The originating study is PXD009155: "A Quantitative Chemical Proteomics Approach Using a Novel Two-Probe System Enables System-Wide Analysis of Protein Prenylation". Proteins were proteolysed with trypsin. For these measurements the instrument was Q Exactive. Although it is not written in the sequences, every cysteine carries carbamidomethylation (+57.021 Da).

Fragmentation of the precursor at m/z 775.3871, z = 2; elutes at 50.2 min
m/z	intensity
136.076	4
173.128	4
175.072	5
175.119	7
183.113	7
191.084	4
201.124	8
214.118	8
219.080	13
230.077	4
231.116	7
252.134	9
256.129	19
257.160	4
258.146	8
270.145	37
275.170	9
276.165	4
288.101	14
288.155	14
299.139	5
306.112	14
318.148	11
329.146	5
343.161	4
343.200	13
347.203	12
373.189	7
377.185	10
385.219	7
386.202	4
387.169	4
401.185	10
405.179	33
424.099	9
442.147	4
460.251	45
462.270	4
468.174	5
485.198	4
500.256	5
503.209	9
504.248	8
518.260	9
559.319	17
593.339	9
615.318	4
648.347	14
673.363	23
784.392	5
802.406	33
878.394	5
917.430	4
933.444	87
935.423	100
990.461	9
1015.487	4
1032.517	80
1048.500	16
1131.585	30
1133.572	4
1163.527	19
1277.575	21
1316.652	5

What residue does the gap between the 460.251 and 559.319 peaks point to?
They sit 99.068 apart, and that matches valine (V) (residue mass 99.068).

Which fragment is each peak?
173.128 a2
175.072 int. SS
183.113 b2-H2O
191.084 int. SM-CO
201.124 b2
214.118 int. NV
219.080 int. SM
231.116 int. MV
257.160 y2-H2O
258.146 y2-NH3
270.145 b3-H2O
275.170 y2
288.101 int. SSM-H2O
288.155 b3
306.112 int. SSM
318.148 int. SMV
343.161 int. ENV
385.219 y3-H2O
386.202 y3-NH3
401.185 b4-H2O
405.179 int. SSMV
460.251 y4
500.256 b5-H2O
518.260 b5
559.319 y5
673.363 y6
784.392 y7-H2O
802.406 y7
933.444 y8
1015.487 y9-NH3
1032.517 y9
1131.585 y10

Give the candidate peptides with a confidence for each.
ISSMVVMENVGQQK
P(correct): 0.99

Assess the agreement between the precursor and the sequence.
The theoretical value, m/z 775.3893, yields a relative error of -2.8 ppm.

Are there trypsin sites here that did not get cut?
It has none.

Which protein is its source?
ATP-dependent DNA helicase Q1 (RECQL, P46063, Homo sapiens), residues 426 to 439; the same sequence is also encoded elsewhere (other genes: 1).